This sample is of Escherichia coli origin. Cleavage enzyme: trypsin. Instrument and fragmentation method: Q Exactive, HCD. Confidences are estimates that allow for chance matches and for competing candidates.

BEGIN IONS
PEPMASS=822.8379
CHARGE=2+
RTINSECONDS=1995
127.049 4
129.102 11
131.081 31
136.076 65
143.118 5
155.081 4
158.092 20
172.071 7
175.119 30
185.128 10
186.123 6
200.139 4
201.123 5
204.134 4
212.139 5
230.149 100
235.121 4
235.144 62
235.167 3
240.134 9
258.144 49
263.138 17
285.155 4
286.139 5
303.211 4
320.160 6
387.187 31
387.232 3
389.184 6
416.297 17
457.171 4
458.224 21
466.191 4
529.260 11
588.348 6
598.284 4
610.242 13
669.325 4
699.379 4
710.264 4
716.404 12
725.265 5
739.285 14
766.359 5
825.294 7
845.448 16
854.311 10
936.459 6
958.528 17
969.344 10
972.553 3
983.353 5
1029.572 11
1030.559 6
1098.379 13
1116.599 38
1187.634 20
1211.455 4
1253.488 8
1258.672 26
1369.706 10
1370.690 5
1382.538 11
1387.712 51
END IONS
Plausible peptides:
1. YVGNIDEDGVC[Glutathione]R: 85%
Modifications: glutathionylation on C11
Elemental formula: C65H101N19O27S2
Calculated mass: 1643.6556 Da
Precursor mass error: +3.4 ppm
Intensity explained: 28%
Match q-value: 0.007
Annotated peaks: immonium Y at 136.076, y1-NH3 at 158.092, y1 at 175.119, a2 at 235.144, b2 at 263.138, GNI internal at 285.155, b3 at 320.160, y4 at 739.285, y5 at 854.311, y6 at 983.353, y7 at 1098.379, y8 at 1211.455, y10 at 1382.538